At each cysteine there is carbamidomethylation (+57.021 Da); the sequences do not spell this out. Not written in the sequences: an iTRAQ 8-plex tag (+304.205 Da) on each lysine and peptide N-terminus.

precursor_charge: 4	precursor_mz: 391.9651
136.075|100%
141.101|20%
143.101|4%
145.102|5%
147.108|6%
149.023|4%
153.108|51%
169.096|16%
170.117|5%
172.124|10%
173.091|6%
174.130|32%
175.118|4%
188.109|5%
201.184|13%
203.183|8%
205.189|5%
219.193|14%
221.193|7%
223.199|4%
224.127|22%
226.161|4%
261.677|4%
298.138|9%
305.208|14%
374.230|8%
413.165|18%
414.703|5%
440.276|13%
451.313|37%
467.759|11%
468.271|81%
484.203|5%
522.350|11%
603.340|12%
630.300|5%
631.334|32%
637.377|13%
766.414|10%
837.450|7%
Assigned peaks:
136.075	immonium Y
141.101	int. PA-CO
169.096	int. PA
226.161	y1(2+)
261.677	y2(2+)
298.138	int. PAE
305.208	intact tag
413.165	int. PAED
440.276	a1
451.313	y1
467.759	y6(2+)
468.271	b1
522.350	y2
603.340	a2
631.334	b2
637.377	y3
766.414	y4
837.450	y5
What it could be:
#1 YYPAEDAK	0.99
Modifications: only the fixed ones; Chemical formula: C58[13C]14H109N15[15N]2O21; Calculated mass: 1563.8394 Da; Precursor error: -5.2 ppm; Share of listed intensity explained: 64%; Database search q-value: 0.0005; Source protein: 60S ribosomal protein L6 (PTTT1_LOCUS46281, A0A8J9TCI9); Taxon: Phaeodactylum tricornutum; Neutral mass: 1563.831 Da

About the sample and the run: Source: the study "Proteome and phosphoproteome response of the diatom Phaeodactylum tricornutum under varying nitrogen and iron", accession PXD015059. The biological material was derived from Phaeodactylum tricornutum. Sample details: material: cells. For digestion, trypsin was used. Instrument used: LTQ Orbitrap Velos.